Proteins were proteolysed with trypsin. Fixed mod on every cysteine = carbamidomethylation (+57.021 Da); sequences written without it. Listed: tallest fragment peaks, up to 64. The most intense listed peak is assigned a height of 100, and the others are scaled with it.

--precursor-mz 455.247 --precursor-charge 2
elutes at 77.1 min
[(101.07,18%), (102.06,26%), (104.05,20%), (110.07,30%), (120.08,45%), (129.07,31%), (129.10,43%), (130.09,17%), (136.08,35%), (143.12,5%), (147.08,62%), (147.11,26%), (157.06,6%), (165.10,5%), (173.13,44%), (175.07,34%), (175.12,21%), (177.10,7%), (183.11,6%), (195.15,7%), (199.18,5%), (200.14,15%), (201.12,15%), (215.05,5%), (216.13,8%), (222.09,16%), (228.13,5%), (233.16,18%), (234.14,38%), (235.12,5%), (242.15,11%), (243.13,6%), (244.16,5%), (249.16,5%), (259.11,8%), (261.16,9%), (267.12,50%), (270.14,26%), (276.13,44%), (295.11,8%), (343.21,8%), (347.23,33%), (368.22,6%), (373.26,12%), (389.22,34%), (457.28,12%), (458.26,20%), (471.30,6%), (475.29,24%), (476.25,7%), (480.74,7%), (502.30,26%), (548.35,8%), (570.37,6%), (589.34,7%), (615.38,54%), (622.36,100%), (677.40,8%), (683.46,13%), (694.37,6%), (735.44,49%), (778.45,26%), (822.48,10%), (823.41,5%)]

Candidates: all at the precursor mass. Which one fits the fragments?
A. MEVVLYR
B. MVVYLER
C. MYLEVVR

C, MYLEVVR. b and y ions that find a matching peak: 2 for A, 2 for B and 6 for C.

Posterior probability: 0.98
Ions assigned: [(175.12, "y1"), (373.26, "y3"), (502.30, "y4"), (615.38, "y5"), (778.45, "y6"), (295.11, "b2"), (267.12, "a2"), (102.06, "E immonium"), (104.05, "M immonium"), (136.08, "Y immonium")]